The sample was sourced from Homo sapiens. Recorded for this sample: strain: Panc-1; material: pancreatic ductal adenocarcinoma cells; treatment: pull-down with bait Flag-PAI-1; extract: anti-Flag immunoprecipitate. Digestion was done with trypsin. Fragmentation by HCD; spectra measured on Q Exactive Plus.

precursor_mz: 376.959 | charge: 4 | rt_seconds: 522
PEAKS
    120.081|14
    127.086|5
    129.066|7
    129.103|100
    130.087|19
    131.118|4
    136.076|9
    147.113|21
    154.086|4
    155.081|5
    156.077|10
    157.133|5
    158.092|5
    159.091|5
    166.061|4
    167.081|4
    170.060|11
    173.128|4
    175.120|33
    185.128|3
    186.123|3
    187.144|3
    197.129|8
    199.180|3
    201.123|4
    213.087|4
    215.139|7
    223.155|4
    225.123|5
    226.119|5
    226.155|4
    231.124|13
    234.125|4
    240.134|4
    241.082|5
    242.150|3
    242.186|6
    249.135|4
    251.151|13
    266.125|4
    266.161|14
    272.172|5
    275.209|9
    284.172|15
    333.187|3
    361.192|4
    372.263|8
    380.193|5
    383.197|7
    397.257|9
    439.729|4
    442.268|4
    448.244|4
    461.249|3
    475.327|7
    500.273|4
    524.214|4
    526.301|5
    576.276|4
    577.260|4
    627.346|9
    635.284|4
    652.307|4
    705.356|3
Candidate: IKHQEELTELHK
Confidence: almost certain, 99%
Monoisotopic mass: 1503.8045 Da; Bond coverage: 8 of 11; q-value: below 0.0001; Taxon: Homo sapiens; Residues the ladder does not order: I1-K2, Q4-E6
Peak annotations: 129.10 y1-H2O | 147.11 y1 | 130.09 y1-NH3 | 284.17 y2 | 266.16 y2-H2O | 627.35 y5 | 397.26 y3 | 383.20 b6 2+ | 242.19 b2 | 526.30 y4 | 127.09 b3 3+